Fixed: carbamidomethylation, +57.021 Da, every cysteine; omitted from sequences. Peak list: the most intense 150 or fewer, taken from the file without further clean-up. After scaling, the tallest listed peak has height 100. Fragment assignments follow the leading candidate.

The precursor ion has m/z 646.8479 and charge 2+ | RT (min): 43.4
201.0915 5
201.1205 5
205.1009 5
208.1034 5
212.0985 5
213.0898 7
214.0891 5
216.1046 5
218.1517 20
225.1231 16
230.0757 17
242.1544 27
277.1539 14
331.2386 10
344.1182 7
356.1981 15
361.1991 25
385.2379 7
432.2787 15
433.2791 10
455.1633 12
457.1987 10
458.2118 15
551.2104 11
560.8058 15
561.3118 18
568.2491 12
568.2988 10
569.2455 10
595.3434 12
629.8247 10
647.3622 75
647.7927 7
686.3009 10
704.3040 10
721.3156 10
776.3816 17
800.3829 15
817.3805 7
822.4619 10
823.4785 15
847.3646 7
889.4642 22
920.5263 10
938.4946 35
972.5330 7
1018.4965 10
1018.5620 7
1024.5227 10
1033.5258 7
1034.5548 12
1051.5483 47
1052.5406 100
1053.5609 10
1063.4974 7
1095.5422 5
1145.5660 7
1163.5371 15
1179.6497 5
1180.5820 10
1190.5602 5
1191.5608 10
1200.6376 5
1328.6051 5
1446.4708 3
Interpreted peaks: 1051.55 [y9] | 242.15 [b2] | 218.15 [y2] | 225.12 [b2-NH3] | 356.20 [b3] | 432.28 [y4] | 568.25 [b5-NH3] | 595.34 [y5] | 822.46 [y7] | 331.24 [y3] | 1033.53 [y9-H2O] | 201.12 [y2-NH3]
Rank 1: LQNDNIYTIAK - near certain, 99%
Modifications: none
Calculated monoisotopic mass: 1291.6772 Da
Intensity explained: 22%
Backbone bonds with an ion: 7 of 10
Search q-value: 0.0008
Stretches of unproven order: L1-Q2, N5-I6, A10-K11

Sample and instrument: Source organism: Oncorhynchus mykiss. Posterior intestinal mucosa scraped, pooled from 3 fish, lysed in urea/thiourea/CHAPS buffer, FASP digestion with trypsin/Lys-C, iRT peptides spiked; microflow C18 LC on TripleTOF 5600+, information-dependent acquisition (Top-40) for library, SWATH for quantification. Conditions of this sample: material: posterior intestinal mucosa; treatment: Yersinia ruckeri biotype 2 (A7959-11) bath exposure; time: 3 days post exposure; extract: FASP tryptic digest. The proteins were cleaved with trypsin. For these measurements the instrument was TripleTOF 5600.